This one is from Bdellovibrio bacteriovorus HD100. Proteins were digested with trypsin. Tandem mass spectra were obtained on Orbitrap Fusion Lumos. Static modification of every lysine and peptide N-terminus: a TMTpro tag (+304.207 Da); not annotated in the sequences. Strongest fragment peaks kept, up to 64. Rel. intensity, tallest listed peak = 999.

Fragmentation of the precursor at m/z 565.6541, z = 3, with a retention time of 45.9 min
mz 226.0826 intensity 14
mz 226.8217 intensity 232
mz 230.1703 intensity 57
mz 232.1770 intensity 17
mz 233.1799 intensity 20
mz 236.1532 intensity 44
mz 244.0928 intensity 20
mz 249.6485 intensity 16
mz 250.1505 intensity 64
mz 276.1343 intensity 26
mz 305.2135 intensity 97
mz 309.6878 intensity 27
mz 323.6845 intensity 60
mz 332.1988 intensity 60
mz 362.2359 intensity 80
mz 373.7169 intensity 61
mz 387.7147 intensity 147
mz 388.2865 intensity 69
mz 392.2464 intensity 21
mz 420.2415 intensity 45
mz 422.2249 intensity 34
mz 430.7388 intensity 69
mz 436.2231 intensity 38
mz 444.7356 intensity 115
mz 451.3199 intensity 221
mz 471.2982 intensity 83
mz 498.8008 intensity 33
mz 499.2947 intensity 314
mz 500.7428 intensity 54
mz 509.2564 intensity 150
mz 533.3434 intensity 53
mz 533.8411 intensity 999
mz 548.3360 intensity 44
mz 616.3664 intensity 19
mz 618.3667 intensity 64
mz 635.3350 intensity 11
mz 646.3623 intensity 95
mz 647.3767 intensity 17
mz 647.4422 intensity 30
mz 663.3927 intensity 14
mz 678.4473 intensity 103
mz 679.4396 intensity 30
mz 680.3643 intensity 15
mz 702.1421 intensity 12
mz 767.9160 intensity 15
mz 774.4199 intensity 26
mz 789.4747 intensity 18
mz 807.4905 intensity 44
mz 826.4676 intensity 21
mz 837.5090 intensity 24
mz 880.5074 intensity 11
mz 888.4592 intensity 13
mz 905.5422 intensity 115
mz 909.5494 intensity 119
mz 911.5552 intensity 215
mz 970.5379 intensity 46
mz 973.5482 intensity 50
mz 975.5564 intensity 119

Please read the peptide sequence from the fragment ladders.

The precursor is at m/z 565.6541, its charge is 3+, and its neutral mass is 1693.940 Da.

y ladder (C-terminus first), start = water + proton (19.018):
y1 451.3199: +432.3021 = K(+304.21)
y3 678.4473: +227.1274 = a gap (could be A + R, or L/I + N, or Q + V, in either order)
y4 807.4905: +129.0432 = E
Subtract the last y ion from the whole peptide (MH+): 887.46 = a gap that this step does not resolve

Reading the b ions from the N-terminus, with a proton (1.007) as the start:
b1 362.2359: +361.2286 = G with the terminal +304.21
b2 499.2947: +137.0588 = H
b3 646.3623: +147.0676 = F
b4 774.4199: +128.0576 = Q
b5 888.4592: +114.0393 = N

Combined: GHFQNE<227.1274>K. These steps give only the mass of each gap.

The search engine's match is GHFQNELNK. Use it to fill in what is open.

LN accounts for the 227.1274 gap (calc. 227.127).
The whole peptide comes to 1693.940 Da, against 1693.940 measured.

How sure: confident
Explained peaks: 250.1505 b2^2, 305.2135 cleaved tag, 323.6845 b3^2, 362.2359 b1, 387.7147 b4^2, 436.2231 b5-NH3^2, 444.7356 b5^2, 451.3199 y1, 471.2982 a2, 499.2947 b2, 500.7428 b6-NH3^2, 509.2564 b6^2, 548.3360 y2-NH3, 618.3667 a3, 646.3623 b3, 678.4473 y3, 774.4199 b4, 789.4747 y4-H2O, 807.4905 y4, 888.4592 b5